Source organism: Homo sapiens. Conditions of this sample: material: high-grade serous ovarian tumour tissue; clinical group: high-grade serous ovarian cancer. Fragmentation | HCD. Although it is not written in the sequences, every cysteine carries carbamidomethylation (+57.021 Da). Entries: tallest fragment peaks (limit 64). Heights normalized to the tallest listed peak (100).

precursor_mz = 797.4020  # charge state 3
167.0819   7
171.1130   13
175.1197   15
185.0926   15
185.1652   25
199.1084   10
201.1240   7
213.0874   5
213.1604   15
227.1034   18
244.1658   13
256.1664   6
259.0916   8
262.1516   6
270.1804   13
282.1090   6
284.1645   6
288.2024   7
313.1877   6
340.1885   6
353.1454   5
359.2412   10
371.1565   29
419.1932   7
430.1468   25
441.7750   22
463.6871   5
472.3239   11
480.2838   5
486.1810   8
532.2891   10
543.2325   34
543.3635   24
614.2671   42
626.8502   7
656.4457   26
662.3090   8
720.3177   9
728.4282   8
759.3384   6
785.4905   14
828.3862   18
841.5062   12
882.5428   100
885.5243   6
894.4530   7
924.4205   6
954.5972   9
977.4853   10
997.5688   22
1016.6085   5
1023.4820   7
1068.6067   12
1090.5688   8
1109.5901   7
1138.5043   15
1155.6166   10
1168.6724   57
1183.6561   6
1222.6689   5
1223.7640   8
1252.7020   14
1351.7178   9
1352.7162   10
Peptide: LGASDFEFGVDPSADPELALALR
Estimated confidence: 0.99
Mods: none | Elemental formula: C107H164N26O36 | Monoisotopic mass: 2389.1802 Da | Mass error: +1.7 ppm | Intensity explained: 43% | Bonds covered: 15 of 22 | Source protein: 26S proteasome non-ATPase regulatory subunit 4 (PSMD4, P55036) | Location: 199-221 | Order taken from the database: L1-G2, A3-E7, F8-G9, P12-S13
Peak identities: 882.54 = y8 | 371.16 = int DPSA | 656.45 = y6 | 543.36 = y5 | 441.78 = y8++ | 997.57 = y9 | 175.12 = y1 | 1138.50 = b11 | 785.49 = y7 | 1252.70 = y12 | 171.11 = b2 | 1068.61 = y10 | 472.32 = y4 | 359.24 = y3 | 720.32 = b7 | 626.85 = y12++ | 419.19 = int FGVD | 288.20 = y2 | 1023.48 = b10 | 924.42 = b9 | 340.19 = int PEL | 256.17 = int ALA